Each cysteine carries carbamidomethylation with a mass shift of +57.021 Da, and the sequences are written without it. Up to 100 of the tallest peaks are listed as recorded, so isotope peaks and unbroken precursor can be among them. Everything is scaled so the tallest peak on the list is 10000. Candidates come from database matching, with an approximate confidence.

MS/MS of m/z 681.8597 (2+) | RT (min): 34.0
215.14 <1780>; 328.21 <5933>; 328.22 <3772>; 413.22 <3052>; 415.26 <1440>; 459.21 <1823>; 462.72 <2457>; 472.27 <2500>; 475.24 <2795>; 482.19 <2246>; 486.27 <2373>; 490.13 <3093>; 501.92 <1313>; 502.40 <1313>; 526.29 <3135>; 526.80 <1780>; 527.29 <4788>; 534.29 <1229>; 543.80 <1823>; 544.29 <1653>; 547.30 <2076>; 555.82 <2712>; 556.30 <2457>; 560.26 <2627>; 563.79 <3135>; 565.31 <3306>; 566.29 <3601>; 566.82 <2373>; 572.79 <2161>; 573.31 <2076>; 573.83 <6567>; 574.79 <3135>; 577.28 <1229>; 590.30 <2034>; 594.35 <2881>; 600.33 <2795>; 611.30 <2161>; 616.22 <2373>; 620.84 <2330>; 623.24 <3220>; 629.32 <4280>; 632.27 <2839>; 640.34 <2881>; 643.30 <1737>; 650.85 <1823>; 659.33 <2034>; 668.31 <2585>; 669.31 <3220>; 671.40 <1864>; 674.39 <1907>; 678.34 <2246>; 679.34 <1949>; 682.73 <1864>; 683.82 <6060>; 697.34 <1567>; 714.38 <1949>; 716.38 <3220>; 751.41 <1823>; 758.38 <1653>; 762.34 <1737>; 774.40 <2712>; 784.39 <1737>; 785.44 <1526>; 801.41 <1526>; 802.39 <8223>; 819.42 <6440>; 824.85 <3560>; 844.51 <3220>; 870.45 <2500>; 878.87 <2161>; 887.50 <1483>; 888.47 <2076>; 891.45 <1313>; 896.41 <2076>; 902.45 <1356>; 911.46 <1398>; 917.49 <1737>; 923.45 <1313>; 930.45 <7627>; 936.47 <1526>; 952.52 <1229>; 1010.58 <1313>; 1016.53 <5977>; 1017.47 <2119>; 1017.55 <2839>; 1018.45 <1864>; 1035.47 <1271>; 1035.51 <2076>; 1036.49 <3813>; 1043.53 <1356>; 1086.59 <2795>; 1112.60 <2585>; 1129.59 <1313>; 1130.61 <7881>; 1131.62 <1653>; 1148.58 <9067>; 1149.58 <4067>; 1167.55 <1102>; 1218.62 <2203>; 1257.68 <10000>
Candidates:
* TLISENKTELQS | high, 99%
Modifications: none
Calculated mass: 1361.7038 Da
Precursor error: +0.7 ppm
Share of listed intensity explained: 36%
Protein match: Transcriptional regulator, HxlR family (SAMN05444388_105229, A0A1M7BJJ4)
Precursor neutral mass: 1361.705 Da
Order taken from the database: T1-L2, N6-K7
Annotation:
1257.68 b11
1148.58 y10
802.39 y7-17
930.45 y8-18
819.42 y7
1016.53 b9
1149.58 y10 isotope
328.22 b3
566.29 y10-17^2
565.31 b10^2
526.29 b5-18
574.79 y10^2
640.34 b6-18
560.26 y5-17
1112.60 b10-17
870.45 b8-17
556.30 b10-18^2
1017.47 y9-18
1035.51 y9
1018.45 y9-17
459.21 y4-17
215.14 b2
544.29 b5
801.41 y7-18
887.50 b8
415.26 b4
1129.59 b10
577.28 y5

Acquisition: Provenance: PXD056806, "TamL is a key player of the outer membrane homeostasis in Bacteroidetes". The sample material stems from Flavobacterium johnsoniae. The sample: medium: CYE medium. The digesting enzyme was trypsin. Instrument used: timsTOF Pro.